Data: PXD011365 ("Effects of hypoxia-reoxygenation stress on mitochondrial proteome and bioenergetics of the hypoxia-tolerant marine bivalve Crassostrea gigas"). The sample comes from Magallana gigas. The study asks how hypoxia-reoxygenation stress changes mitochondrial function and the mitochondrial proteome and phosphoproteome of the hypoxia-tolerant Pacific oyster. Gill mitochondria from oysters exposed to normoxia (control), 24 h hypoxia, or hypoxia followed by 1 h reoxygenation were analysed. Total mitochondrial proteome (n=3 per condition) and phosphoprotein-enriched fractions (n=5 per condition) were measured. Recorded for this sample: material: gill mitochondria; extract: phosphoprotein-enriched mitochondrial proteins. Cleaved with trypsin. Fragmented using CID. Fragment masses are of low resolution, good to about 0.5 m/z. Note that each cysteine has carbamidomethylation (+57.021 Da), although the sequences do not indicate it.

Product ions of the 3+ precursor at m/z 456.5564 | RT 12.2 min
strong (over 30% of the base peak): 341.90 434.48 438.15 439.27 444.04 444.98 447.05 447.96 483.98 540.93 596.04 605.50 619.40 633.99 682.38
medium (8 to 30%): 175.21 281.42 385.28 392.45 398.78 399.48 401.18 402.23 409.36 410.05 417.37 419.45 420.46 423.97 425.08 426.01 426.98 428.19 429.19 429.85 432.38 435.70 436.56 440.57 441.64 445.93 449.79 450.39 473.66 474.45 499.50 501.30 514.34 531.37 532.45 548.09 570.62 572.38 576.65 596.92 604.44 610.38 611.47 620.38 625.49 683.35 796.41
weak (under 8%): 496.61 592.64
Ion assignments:
ion	m/z
y4	514.34
y6	682.38
y6 2+	341.90
y7	796.41
y7 2+	398.78
y8 2+	434.48
y9 2+	483.98
y10 2+	540.93
y11 2+	605.50
y12 2+	633.99
b4	402.23
b5	501.30
b6	572.38
b8 2+	392.45
b10 2+	496.61
y6 isotope	683.35
Peptide: TGENVANPAHTEK [almost certain]
Mods: none; Molecular formula: C56H90N18O22; Calculated mass: 1366.6477 Da; Mass error: -0.2 ppm; Bond coverage: 10 of 12; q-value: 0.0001; Stretches of unproven order: T11-K13